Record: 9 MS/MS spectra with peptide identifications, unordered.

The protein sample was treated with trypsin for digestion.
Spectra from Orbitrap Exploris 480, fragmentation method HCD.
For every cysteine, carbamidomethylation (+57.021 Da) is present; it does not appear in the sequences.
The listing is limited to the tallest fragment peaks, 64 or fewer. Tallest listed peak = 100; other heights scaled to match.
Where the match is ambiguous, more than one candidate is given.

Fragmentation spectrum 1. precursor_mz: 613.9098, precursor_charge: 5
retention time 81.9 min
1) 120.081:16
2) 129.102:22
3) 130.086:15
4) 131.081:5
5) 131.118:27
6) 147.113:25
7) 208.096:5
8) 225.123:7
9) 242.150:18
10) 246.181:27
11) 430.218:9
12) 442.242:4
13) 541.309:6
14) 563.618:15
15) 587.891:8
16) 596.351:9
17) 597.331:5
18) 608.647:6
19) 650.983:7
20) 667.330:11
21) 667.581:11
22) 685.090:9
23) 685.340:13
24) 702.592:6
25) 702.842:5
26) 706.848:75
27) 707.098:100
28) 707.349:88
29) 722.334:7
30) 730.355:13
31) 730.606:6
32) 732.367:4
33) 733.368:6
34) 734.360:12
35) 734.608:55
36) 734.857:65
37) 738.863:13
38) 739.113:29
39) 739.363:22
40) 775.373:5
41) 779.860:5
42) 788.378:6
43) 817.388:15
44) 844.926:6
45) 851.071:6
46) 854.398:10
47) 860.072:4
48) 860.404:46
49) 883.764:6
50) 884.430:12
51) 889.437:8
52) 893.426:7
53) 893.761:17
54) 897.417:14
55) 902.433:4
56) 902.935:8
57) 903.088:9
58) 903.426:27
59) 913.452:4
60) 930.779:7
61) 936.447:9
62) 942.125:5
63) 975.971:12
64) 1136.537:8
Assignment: IQSAPRFESVFDLATDRQRCTPDEVK [fairly high, 90%]
Elemental formula: C131H209N39O44S; Calculated monoisotopic mass: 3064.5036 Da; Precursor mass error: +2.9 ppm; Share of listed intensity explained: 21%; Order not shown by the fragments: I1-Q2, S3-V10, A14-D16, R17-E24
Ion assignments:
| m/z | ion |
|---|---|
| 147.11 | y1 |
| 246.18 | y2 |
| 430.22 | y10+++ |
| 788.38 | y13++ |
| 844.93 | y14++ |
| 563.62 | y14+++ |
| 902.43 | y15++ |
| 975.97 | y16++ |
| 650.98 | y16+++ |
| 942.13 | y24+++ |
| 242.15 | b2 |
| 889.44 | b16++ |
| 129.10 | y1-H2O |
| 130.09 | y1-NH3 |
| 779.86 | y13-NH3++ |
| 893.43 | y15-H2O++ |
| 225.12 | b2-NH3 |
| 120.08 | immonium F |
| 902.94 | y15++ isotope |

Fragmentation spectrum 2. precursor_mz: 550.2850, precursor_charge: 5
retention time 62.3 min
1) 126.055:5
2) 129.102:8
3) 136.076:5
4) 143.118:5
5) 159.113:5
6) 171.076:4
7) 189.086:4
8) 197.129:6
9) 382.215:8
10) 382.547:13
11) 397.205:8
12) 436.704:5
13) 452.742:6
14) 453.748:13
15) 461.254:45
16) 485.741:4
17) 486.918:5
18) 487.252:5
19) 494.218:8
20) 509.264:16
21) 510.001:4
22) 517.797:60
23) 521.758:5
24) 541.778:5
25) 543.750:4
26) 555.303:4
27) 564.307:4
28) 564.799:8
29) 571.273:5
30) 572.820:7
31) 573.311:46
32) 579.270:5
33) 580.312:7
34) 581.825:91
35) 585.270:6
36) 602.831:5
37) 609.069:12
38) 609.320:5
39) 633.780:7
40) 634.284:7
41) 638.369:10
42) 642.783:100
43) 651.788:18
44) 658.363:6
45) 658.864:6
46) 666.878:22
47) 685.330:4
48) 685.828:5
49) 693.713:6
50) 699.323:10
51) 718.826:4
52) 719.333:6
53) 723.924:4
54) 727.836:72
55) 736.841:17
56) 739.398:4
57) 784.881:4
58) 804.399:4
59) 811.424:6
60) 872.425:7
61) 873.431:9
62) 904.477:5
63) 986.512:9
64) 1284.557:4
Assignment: ESVDTHQRSFDIGIQIGYQRRNK [fairly high, 90%]
Elemental formula: C117H187N39O38; Calculated monoisotopic mass: 2746.3899 Da; Precursor mass error: -0.5 ppm; Share of listed intensity explained: 69%; Order not shown by the fragments: E1-V3, D4-T5, Q7-D11, G17-K23
Ion assignments:
| m/z | ion |
|---|---|
| 461.25 | y7++ |
| 517.80 | y8++ |
| 581.83 | y9++ |
| 638.37 | y10++ |
| 666.88 | y11++ |
| 693.71 | y17+++ |
| 739.40 | y18+++ |
| 811.42 | y20+++ |
| 651.79 | b11++ |
| 736.84 | b13++ |
| 129.10 | y1-H2O |
| 904.48 | y7-NH3 |
| 452.74 | y7-NH3++ |
| 573.31 | y9-NH3++ |
| 658.36 | y11-NH3++ |
| 585.27 | b10-H2O++ |
| 1284.56 | b11-H2O |
| 642.78 | b11-H2O++ |
| 699.32 | b12-H2O++ |
| 727.84 | b13-H2O++ |
| 189.09 | a2 |
| 136.08 | immonium Y |
| 658.86 | y11-NH3++ isotope |

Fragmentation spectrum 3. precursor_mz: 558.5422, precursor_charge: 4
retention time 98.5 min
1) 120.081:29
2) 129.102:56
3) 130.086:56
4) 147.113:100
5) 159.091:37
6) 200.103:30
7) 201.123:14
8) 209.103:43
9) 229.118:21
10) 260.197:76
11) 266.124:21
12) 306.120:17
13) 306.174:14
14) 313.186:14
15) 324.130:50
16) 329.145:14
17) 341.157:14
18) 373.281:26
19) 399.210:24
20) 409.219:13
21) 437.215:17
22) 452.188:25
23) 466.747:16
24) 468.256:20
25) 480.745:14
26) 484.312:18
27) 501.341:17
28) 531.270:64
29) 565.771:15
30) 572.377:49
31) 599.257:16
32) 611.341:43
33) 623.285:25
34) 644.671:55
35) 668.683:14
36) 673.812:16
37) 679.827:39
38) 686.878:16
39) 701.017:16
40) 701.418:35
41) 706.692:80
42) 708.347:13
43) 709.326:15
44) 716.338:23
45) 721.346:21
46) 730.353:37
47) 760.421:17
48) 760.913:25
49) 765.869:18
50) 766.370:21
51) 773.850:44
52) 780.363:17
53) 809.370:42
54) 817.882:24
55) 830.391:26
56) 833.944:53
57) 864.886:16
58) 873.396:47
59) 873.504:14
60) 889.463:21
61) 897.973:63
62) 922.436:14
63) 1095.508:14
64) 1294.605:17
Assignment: IDAHQFFERVDTAEAQIIK [high, 99%]
Elemental formula: C100H155N27O31; Calculated monoisotopic mass: 2230.1382 Da; Precursor mass error: +0.7 ppm; Share of listed intensity explained: 63%; Order not shown by the fragments: E8-D11
Ion assignments:
| m/z | ion |
|---|---|
| 147.11 | y1 |
| 260.20 | y2 |
| 373.28 | y3 |
| 501.34 | y4 |
| 572.38 | y5 |
| 701.42 | y6 |
| 873.50 | y8 |
| 686.88 | y12++ |
| 833.94 | y14++ |
| 897.97 | y15++ |
| 644.67 | y16+++ |
| 706.69 | y18+++ |
| 229.12 | b2 |
| 437.22 | b4 |
| 679.83 | b11++ |
| 730.35 | b12++ |
| 765.87 | b13++ |
| 830.39 | b14++ |
| 129.10 | y1-H2O |
| 130.09 | y1-NH3 |
| 484.31 | y4-NH3 |
| 889.46 | y15-NH3++ |
| 721.35 | b12-H2O++ |
| 201.12 | a2 |
| 409.22 | a4 |
| 200.10 | internal AQ |
| 209.10 | internal AH |
| 266.12 | internal HQ |
| 313.19 | internal AQI |
| 324.13 | internal DAH |
| 329.15 | internal EAQ |
| 452.19 | internal DAHQ |
| 120.08 | immonium F |
| 766.37 | b13++ isotope |

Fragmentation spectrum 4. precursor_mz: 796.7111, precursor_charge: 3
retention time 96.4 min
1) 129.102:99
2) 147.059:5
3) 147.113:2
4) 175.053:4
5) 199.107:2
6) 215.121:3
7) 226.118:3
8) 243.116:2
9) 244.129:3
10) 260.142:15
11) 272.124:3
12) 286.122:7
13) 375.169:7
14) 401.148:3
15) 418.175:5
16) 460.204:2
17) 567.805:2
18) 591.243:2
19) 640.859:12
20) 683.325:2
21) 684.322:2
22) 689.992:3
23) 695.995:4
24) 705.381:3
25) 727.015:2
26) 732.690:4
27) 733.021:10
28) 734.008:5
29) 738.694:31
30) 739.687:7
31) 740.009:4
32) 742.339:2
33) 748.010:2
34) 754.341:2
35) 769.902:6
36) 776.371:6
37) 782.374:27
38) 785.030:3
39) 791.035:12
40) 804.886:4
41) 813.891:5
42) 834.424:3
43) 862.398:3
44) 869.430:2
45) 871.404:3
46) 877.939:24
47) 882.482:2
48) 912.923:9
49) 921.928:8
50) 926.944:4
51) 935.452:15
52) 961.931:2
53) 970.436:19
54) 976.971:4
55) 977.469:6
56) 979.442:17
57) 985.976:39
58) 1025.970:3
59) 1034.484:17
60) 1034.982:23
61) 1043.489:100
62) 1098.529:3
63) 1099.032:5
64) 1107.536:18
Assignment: M[Oxidation]KDTDNEEEIREAFRVFDK [fairly high, 90%]
Elemental formula: C101H158N28O37S; Calculated monoisotopic mass: 2387.1063 Da; Precursor mass error: +2.1 ppm; Share of listed intensity explained: 22%; Order not shown by the fragments: M1-N6, I10-E12, A13-D18
Ion assignments:
| m/z | ion |
|---|---|
| 147.11 | y1 |
| 882.48 | y7 |
| 640.86 | y10++ |
| 705.38 | y11++ |
| 769.90 | y12++ |
| 834.42 | y13++ |
| 129.10 | y1-H2O |
| 244.13 | y2-H2O |
| 791.04 | prec-NH3+++ |

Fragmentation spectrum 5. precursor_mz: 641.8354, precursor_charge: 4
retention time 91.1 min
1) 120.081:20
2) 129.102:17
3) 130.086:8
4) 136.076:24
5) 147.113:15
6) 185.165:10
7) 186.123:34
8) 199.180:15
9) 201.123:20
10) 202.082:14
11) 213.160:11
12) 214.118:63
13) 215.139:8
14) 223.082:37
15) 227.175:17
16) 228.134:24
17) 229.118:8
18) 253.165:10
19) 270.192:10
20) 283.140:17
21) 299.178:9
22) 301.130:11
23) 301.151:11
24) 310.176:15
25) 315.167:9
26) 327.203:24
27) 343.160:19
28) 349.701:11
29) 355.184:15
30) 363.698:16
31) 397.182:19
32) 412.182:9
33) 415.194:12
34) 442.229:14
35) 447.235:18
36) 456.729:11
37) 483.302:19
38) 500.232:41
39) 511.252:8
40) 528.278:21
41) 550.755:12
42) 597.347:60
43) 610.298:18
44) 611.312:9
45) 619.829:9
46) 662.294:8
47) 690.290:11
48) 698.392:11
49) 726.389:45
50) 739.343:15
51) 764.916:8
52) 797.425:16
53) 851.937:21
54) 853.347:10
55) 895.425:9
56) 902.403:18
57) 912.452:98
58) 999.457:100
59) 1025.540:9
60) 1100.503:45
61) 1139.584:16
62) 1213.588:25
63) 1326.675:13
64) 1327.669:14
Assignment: LRVNNEADINVLLTPYEYHYK [high, 99%]
Elemental formula: C117H178N30O35; Calculated monoisotopic mass: 2563.3071 Da; Precursor mass error: +2.1 ppm; Share of listed intensity explained: 83%; Order not shown by the fragments: L1-R2, V3-N4
Ion assignments:
| m/z | ion |
|---|---|
| 147.11 | y1 |
| 310.18 | y2 |
| 447.24 | y3 |
| 610.30 | y4 |
| 739.34 | y5 |
| 902.40 | y6 |
| 999.46 | y7 |
| 500.23 | y7++ |
| 1100.50 | y8 |
| 550.76 | y8++ |
| 1213.59 | y9 |
| 1326.68 | y10 |
| 270.19 | b2 |
| 483.30 | b4 |
| 597.35 | b5 |
| 299.18 | b5++ |
| 726.39 | b6 |
| 363.70 | b6++ |
| 797.43 | b7 |
| 912.45 | b8 |
| 456.73 | b8++ |
| 1025.54 | b9 |
| 1139.58 | b10 |
| 619.83 | b11++ |
| 129.10 | y1-H2O |
| 130.09 | y1-NH3 |
| 253.17 | b2-NH3 |
| 355.18 | b6-NH3++ |
| 895.43 | b8-NH3 |
| 611.31 | b11-NH3++ |
| 698.39 | a6 |
| 185.17 | internal VL-CO |
| 186.12 | internal VN-CO |
| 199.18 | internal LL-CO |
| 201.12 | internal DI-CO |
| 213.16 | internal VL |
| 214.12 | internal VN |
| 215.14 | internal LT |
| 227.18 | internal LL |
| 228.13 | internal IN |
| 229.12 | internal DI |
| 301.13 | internal YH |
| 327.20 | internal INV |
| 343.16 | internal DIN |
| 442.23 | internal DINV |
| 690.29 | internal PYEYH |
| 853.35 | internal PYEYHY |
| 136.08 | immonium Y |
| 1327.67 | y10 isotope |

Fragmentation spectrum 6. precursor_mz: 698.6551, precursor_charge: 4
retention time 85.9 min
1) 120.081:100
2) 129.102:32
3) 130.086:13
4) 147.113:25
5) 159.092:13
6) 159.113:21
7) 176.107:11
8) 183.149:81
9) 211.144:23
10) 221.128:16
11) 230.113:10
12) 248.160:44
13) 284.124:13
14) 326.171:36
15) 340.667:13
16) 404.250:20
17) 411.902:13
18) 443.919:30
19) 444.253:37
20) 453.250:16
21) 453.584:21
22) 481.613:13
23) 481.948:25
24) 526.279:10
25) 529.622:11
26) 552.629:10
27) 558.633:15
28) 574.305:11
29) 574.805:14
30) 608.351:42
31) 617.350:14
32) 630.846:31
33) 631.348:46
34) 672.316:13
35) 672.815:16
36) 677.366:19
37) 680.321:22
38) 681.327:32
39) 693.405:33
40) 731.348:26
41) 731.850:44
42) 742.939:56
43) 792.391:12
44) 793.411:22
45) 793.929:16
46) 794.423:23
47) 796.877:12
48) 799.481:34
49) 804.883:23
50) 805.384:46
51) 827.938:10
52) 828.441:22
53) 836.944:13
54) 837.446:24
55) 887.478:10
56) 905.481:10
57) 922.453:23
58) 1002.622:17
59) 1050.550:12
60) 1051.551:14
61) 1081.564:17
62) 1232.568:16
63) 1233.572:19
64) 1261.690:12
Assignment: LLRGLAIQHPGTQVLIGTDSIPNLHK [fairly high, 90%]
Elemental formula: C125H211N37O35; Calculated monoisotopic mass: 2790.5868 Da; Precursor mass error: +1.6 ppm; Share of listed intensity explained: 20%; Order not shown by the fragments: L1-H9, P10-Q13, G17-I21, P22-H25
Ion assignments:
| m/z | ion |
|---|---|
| 147.11 | y1 |
| 608.35 | y5 |
| 1081.56 | y10 |
| 1002.62 | b9 |
| 693.41 | b13++ |
| 742.94 | b14++ |
| 799.48 | b15++ |
| 129.10 | y1-H2O |
| 130.09 | y1-NH3 |
| 905.48 | y8-H2O |
| 453.25 | y8-H2O++ |

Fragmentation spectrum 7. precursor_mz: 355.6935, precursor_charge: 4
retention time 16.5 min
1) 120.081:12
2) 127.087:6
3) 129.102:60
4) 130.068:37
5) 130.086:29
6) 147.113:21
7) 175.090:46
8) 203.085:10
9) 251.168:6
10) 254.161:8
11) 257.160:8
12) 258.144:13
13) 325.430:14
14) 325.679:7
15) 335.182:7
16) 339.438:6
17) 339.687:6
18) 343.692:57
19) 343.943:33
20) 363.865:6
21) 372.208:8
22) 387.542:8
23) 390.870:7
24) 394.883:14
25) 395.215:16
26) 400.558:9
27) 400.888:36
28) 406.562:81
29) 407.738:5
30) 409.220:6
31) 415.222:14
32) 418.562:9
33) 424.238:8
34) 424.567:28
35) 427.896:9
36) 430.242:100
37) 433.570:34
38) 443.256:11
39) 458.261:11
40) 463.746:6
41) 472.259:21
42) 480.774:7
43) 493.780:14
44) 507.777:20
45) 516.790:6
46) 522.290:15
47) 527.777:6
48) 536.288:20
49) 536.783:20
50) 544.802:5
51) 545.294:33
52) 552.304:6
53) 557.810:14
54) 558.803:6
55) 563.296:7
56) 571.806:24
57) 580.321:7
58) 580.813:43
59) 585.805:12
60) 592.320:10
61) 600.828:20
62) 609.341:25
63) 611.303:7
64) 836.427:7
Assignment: MAPRKFEREQK [fairly high, 90%]
Elemental formula: C61H102N20O17S; Calculated monoisotopic mass: 1418.7453 Da; Precursor mass error: -0.3 ppm; Share of listed intensity explained: 37%; Order not shown by the fragments: P3-K5, F6-Q10
Ion assignments:
| m/z | ion |
|---|---|
| 147.11 | y1 |
| 836.43 | y6 |
| 609.34 | y9++ |
| 406.56 | y9+++ |
| 430.24 | y10+++ |
| 203.09 | b2 |
| 129.10 | y1-H2O |
| 130.09 | y1-NH3 |
| 257.16 | y2-H2O |
| 258.14 | y2-NH3 |
| 552.30 | y8-NH3++ |
| 600.83 | y9-NH3++ |
| 175.09 | a2 |
| 120.08 | immonium F |

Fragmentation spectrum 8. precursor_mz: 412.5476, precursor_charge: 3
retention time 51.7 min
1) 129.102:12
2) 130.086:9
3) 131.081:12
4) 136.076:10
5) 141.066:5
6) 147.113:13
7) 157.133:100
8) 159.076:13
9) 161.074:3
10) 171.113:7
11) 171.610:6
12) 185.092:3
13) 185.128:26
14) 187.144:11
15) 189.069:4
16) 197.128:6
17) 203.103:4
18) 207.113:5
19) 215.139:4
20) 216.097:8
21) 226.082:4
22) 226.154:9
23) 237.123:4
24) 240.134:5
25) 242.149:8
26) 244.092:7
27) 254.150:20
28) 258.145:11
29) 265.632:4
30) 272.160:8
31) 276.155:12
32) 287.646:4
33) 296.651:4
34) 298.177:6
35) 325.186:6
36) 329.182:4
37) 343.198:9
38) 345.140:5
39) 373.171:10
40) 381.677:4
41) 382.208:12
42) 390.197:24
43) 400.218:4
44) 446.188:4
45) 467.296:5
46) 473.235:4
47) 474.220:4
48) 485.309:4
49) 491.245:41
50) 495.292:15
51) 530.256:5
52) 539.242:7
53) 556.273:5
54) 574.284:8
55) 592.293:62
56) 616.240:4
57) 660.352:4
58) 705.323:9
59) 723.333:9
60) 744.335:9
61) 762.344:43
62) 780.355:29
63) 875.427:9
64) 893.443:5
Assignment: ALGTLGMTTNEK [high, 99%]
Elemental formula: C51H90N14O19S; Calculated monoisotopic mass: 1234.6227 Da; Precursor mass error: -1.4 ppm; Share of listed intensity explained: 86%; Order not shown by the fragments: A1-L2
Ion assignments:
| m/z | ion |
|---|---|
| 147.11 | y1 |
| 276.16 | y2 |
| 390.20 | y3 |
| 491.25 | y4 |
| 592.29 | y5 |
| 296.65 | y5++ |
| 723.33 | y6 |
| 780.36 | y7 |
| 893.44 | y8 |
| 185.13 | b2 |
| 242.15 | b3 |
| 343.20 | b4 |
| 129.10 | y1-H2O |
| 130.09 | y1-NH3 |
| 258.15 | y2-H2O |
| 373.17 | y3-NH3 |
| 473.24 | y4-H2O |
| 474.22 | y4-NH3 |
| 237.12 | y4-H2O++ |
| 574.28 | y5-H2O |
| 287.65 | y5-H2O++ |
| 705.32 | y6-H2O |
| 762.34 | y7-H2O |
| 381.68 | y7-H2O++ |
| 875.43 | y8-H2O |
| 325.19 | b4-H2O |
| 495.29 | b6-H2O |
| 157.13 | a2 |
| 131.08 | internal GT-CO |
| 141.07 | internal GT-H2O |
| 159.08 | internal GT |
| 161.07 | internal GM-CO |
| 171.11 | internal LG |
| 185.09 | internal TT-H2O |
| 187.14 | internal TL-CO |
| 189.07 | internal GM |
| 197.13 | internal TL-H2O |
| 203.10 | internal TT |
| 215.14 | internal TL |
| 216.10 | internal TN |
| 226.08 | internal NE-H2O |
| 244.09 | internal NE |
| 254.15 | internal LGT-H2O |
| 272.16 | internal LGT |
| 329.18 | internal GTLG |
| 345.14 | internal TNE |
| 446.19 | internal TTNE |

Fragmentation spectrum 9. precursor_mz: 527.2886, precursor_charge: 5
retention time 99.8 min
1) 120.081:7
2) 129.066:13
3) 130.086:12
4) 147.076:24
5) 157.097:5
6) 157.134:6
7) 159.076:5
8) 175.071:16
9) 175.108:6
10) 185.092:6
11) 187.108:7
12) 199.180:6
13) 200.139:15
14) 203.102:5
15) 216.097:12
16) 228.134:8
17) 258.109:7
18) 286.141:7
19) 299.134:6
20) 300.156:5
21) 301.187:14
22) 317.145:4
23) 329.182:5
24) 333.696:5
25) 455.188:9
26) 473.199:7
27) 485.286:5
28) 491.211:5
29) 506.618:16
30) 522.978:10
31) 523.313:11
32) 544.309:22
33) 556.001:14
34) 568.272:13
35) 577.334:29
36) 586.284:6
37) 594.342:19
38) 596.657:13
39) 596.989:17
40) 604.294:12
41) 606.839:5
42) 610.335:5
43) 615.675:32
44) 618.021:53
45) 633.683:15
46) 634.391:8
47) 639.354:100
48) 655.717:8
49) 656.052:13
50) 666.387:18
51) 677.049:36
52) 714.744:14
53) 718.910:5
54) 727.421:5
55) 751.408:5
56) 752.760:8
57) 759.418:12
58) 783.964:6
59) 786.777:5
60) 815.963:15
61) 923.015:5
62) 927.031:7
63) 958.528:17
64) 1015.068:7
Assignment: SSTTNLIADVLADTINRRRVAM[Oxidation]AK [fairly high, 90%]
Elemental formula: C109H194N36O37S; Calculated monoisotopic mass: 2631.4126 Da; Precursor mass error: -2.3 ppm; Share of listed intensity explained: 66%; Order not shown by the fragments: A12-D13, T14-K24
Ion assignments:
| m/z | ion |
|---|---|
| 666.39 | y11++ |
| 759.42 | y13++ |
| 506.62 | y13+++ |
| 815.96 | y14++ |
| 544.31 | y14+++ |
| 577.33 | y15+++ |
| 923.02 | y16++ |
| 615.68 | y16+++ |
| 958.53 | y17++ |
| 639.35 | y17+++ |
| 1015.07 | y18++ |
| 677.05 | y18+++ |
| 714.74 | y19+++ |
| 752.76 | y20+++ |
| 175.07 | b2 |
| 491.21 | b5 |
| 604.29 | b6 |
| 130.09 | y1-NH3 |
| 200.14 | y2-H2O |
| 301.19 | y3-CH4SO |
| 634.39 | y11-CH4SO++ |
| 727.42 | y13-CH4SO++ |
| 783.96 | y14-CH4SO++ |
| 258.11 | b3-H2O |
| 473.20 | b5-H2O |
| 586.28 | b6-H2O |
| 147.08 | a2 |
| 175.11 | internal TT-CO |
| 185.09 | internal TT-H2O |
| 203.10 | internal TT |
| 216.10 | internal TN |
| 228.13 | internal NL |
| 286.14 | internal ADV |
| 299.13 | internal TTN-H2O |
| 300.16 | internal IAD |
| 317.15 | internal TTN |
| 329.18 | internal TNL |
| 485.29 | internal TINR |